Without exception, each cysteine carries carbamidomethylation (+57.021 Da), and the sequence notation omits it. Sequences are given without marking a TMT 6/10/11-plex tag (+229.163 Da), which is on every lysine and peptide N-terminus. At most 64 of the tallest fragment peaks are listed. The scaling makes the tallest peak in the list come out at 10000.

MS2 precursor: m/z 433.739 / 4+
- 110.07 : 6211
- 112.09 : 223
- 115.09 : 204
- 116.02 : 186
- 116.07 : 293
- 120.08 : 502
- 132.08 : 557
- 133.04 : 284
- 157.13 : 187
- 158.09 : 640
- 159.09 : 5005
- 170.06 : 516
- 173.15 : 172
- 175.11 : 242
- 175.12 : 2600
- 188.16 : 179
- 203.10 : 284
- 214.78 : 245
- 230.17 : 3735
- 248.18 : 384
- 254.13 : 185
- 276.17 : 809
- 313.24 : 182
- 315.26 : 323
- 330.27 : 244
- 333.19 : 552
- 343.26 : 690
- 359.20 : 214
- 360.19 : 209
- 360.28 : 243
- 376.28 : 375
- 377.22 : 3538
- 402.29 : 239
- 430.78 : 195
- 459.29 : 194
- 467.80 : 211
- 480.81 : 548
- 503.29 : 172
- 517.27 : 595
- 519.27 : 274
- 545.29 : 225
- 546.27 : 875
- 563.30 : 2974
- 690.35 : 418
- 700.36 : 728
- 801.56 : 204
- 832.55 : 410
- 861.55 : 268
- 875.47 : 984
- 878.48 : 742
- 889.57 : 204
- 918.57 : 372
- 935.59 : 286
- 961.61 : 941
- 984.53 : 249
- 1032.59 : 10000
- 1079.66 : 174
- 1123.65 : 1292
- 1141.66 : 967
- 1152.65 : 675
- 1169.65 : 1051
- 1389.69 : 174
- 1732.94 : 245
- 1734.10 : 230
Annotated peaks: y1 at 175.12, y2 at 276.17, y3 at 377.22, y4 at 563.30, y5 at 700.36, y9 at 1389.69, b1 at 343.26, b2 at 503.29, b3 2+ at 430.78, b4 2+ at 459.29, b5 at 1032.59, b6 at 1169.65, y1-NH3 at 158.09, y3-H2O at 359.20, y3-NH3 at 360.19, y4-H2O at 545.29, y4-NH3 at 546.27, a1 at 315.26, a3 at 832.55, a6 at 1141.66, TT-CO internal at 175.11, TT internal at 203.10, CKGD internal at 690.35, imm(H) at 110.07, imm(R-NH3) at 112.09, imm(C(cam)) at 133.04, imm(W) at 159.09, whole tag at 230.17
Leading candidate: ICKGDHWTTR - very high
Mods: only the fixed ones; Share of listed intensity explained: 76%; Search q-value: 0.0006; From protein: Eukaryotic translation initiation factor 3 subunit G (EIF3G, O75821); Position in protein: 159-168; Species: Homo sapiens; Observed mass: 1730.927 Da; Residues whose order the peaks leave open: none

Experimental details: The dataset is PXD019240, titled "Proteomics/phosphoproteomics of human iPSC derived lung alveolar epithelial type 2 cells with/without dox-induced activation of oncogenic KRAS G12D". The biological source of the sample is Homo sapiens. Recorded for this sample: strain: iPSC line with NKX2-1 GFP and SFTPC tdTomato reporters; material: iPSC-derived alveolar epithelial type 2 cells; genotype: doxycycline-inducible KRAS G12D in AAVS1; extract: whole proteome; tmt mix: doxycycline vs vehicle. The peptides come from proteins digested with trypsin. The instrument was Q Exactive HF-X. The peak lists were processed by MaxQuant, which moves fragments of known charge to their 1+ m/z.